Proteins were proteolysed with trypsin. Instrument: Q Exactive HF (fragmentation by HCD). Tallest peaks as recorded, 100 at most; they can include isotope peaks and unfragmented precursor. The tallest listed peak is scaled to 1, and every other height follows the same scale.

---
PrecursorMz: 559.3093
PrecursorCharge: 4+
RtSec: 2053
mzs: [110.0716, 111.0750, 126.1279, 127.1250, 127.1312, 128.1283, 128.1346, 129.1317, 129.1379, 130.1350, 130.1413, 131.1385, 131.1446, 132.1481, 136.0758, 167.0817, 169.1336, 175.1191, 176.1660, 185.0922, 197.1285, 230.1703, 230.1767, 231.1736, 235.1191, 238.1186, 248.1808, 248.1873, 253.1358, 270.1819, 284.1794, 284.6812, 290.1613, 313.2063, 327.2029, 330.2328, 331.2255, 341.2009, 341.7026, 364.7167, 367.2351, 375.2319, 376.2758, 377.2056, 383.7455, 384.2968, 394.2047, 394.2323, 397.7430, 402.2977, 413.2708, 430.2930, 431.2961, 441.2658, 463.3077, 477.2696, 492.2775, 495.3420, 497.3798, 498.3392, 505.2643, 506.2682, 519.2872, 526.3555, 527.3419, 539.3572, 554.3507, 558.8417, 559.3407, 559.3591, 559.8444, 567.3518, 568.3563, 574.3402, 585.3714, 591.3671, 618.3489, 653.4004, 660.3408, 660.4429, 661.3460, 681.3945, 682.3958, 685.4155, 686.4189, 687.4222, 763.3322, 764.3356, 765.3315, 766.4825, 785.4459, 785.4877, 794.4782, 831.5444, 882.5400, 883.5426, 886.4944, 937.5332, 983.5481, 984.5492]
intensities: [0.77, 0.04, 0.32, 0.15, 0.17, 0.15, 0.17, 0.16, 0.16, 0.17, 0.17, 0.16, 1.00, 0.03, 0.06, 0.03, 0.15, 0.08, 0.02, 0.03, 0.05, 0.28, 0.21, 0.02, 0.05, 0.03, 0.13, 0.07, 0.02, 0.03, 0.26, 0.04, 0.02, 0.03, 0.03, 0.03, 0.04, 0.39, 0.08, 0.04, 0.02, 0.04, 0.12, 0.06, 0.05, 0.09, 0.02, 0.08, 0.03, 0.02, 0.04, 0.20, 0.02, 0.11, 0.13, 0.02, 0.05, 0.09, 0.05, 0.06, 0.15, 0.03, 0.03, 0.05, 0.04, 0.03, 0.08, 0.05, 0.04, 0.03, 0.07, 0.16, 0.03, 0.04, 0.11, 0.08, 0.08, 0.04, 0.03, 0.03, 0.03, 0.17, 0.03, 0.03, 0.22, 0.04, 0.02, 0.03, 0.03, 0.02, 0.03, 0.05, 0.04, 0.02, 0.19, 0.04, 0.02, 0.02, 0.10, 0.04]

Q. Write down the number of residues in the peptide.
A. 17 amino acid residues.

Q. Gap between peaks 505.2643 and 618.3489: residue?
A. The two peaks differ by 113.0846; this matches leucine or isoleucine (L/I), residue mass 113.0841.

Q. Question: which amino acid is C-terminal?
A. Lysine (K)

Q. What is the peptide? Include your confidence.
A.
  [TMT6plex]-M[Oxidation]QLPSAAGLHPTGHQSK[TMT6plex]: 99%

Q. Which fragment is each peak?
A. immonium H 110.07, immonium H 13C 111.08, reporter ion 126.13, reporter ion 127.13, reporter ion 127.13, reporter ion 128.13, reporter ion 128.13, reporter ion 129.13, reporter ion 129.14, reporter ion 130.14, reporter ion 130.14, reporter ion 131.14, reporter ion 131.14, reporter ion 13C 132.15, tag ion 230.17, tag ion 13C 231.17, y_4 2+ 364.72, y_1 376.28, b_1 377.21, b_2-CH4SO 441.27, y_2 463.31, a_2 477.27, y_7 2+ 492.28, b_2 505.26, b_2 13C 506.27, b_3-CH4SO 554.35, y_3-NH3 574.34, y_3 591.37, b_3 618.35, y_5 785.45, y_6 886.49, b_8-CH4SO 937.53, y_7 983.55, y_7 13C 984.55

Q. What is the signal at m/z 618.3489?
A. Assignment for m/z 618.3489: b_3, i.e. the first 3 residues (MQL), charge 1+.

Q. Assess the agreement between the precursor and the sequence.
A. With a calculated m/z of 559.3084, the error comes to +1.7 ppm.

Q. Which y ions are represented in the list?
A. y1, y2, y3, y4, y5, y6 and y7.